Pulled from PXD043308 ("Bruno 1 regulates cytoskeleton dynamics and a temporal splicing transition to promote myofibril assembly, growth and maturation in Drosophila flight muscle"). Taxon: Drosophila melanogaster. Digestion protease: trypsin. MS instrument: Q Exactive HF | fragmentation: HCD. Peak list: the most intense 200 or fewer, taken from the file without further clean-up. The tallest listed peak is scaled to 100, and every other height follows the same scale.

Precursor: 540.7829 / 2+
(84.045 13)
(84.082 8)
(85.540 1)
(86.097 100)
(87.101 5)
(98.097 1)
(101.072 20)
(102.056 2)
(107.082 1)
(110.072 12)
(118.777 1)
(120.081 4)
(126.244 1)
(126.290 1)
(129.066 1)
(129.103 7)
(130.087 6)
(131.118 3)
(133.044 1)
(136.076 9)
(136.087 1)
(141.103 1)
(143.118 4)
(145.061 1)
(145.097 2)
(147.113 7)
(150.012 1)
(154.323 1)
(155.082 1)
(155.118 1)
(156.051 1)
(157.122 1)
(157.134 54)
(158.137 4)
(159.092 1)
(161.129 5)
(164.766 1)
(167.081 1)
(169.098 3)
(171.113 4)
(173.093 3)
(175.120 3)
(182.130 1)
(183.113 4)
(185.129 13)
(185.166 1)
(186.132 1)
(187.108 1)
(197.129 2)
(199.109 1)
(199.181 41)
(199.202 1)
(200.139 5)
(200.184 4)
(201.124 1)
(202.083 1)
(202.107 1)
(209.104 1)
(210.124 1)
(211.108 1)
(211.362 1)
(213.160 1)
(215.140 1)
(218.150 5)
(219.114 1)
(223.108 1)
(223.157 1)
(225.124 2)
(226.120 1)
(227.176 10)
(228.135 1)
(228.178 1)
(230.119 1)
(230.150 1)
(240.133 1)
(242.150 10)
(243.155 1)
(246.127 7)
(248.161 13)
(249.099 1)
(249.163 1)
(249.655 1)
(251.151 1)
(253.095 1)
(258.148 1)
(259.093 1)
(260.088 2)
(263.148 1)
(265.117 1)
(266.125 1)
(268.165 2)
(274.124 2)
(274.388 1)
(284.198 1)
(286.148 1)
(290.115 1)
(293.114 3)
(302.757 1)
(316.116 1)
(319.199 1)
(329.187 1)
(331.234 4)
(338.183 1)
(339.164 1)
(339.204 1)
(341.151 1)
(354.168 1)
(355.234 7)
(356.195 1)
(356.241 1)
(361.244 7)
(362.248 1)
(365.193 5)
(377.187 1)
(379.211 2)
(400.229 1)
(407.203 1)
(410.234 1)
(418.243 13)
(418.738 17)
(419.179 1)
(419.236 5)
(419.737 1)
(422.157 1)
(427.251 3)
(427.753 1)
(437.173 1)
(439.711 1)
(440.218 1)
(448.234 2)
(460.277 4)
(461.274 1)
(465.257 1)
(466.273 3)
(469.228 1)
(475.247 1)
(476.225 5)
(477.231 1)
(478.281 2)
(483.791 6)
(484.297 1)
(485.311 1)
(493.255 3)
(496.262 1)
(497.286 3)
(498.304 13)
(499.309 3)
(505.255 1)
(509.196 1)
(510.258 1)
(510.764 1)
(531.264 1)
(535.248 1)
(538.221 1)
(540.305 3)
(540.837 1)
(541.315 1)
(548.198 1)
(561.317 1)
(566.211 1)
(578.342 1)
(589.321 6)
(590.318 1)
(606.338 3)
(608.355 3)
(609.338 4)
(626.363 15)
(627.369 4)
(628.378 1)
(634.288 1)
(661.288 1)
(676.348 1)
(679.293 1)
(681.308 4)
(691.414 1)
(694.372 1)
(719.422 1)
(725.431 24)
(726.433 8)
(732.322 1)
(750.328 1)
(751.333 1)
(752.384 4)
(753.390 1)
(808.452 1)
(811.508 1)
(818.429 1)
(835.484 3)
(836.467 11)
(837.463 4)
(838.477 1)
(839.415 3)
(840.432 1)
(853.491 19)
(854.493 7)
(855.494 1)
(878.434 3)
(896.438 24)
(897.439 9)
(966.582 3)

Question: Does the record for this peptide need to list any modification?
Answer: No modification to report.

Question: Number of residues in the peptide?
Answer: 10 residues.

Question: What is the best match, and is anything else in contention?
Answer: ALGSYEELAK, high, 99%

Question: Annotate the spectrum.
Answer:
- 84.045: immonium E-H2O
- 84.082: immonium K-NH3
- 86.097: immonium L/I
- 87.101: immonium L/I isotope
- 102.056: immonium E
- 129.103: y1-H2O
- 130.087: y1-NH3
- 136.076: immonium Y
- 147.113: y1
- 157.134: a2
- 158.137: a2 isotope
- 185.129: b2
- 186.132: b2 isotope
- 200.139: y2-H2O
- 201.124: y2-NH3
- 218.150: y2
- 240.133: internal-LGS-H2O
- 242.150: b3
- 243.155: b3 isotope
- 258.148: internal-LGS
- 331.234: y3
- 422.157: internal-YEE
- 460.277: y4
- 496.262: y9-H2O++
- 589.321: y5
- 732.322: b7-H2O
- 750.328: b7
- 751.333: b7 isotope
- 752.384: y6
- 753.390: y6 isotope
- 839.415: y7
- 878.434: y8-H2O
- 896.438: y8
- 897.439: y8 isotope